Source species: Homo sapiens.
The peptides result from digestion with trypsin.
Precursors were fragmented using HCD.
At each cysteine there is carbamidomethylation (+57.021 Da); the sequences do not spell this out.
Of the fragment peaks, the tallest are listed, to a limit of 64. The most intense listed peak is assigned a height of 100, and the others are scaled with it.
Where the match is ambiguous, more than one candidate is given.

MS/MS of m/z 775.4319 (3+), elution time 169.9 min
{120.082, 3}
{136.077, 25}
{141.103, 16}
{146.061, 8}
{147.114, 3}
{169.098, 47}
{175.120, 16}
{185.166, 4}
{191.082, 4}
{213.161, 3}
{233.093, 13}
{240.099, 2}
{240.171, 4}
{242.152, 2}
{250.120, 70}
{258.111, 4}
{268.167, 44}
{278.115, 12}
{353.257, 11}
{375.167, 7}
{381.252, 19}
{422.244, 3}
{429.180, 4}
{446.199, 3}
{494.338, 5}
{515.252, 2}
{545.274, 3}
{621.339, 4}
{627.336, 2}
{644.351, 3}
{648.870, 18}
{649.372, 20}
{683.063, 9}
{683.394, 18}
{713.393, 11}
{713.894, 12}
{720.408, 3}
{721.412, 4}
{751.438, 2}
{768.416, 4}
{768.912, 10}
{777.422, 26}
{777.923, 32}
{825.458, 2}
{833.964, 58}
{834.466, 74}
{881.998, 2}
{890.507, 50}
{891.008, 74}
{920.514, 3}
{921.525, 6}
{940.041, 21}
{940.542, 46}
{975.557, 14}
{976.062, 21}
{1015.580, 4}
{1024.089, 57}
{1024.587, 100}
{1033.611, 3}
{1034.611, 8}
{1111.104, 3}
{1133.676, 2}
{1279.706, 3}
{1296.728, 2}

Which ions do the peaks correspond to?
1024.587	y18 2+ iso1
891.008	y15 2+ iso1
834.466	y14 2+ iso1
250.120	a2
833.964	y14 2+
1024.089	y18 2+
890.507	y15 2+
940.542	y16 2+ iso1
268.167	int(PAV)
777.923	y13 2+ iso1
777.422	y13 2+
136.077	Imm-Y
976.062	y17 2+ iso1
940.041	y16 2+
649.372	y11 2+ iso1
381.252	int(PAVI)
683.394	y18 3+ iso1
648.870	y11 2+
175.120	y1
975.557	y17 2+
278.115	b2
713.894	y12 2+ iso1
713.393	y12 2+
768.912	y13-NH3 2+
683.063	y18 3+
375.167	b3
494.338	int(PAVII)
429.180	b4-NH3
768.416	y13-H2O 2+
1015.580	y18-NH3 2+
644.351	y5
545.274	b5
1279.706	y11-NH3
825.458	y14-NH3 2+
1296.728	y11
881.998	y15-NH3 2+

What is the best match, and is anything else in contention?
NYPAVIIQEPLVLTEPTRN(+0.98)R
Posterior probability: 99%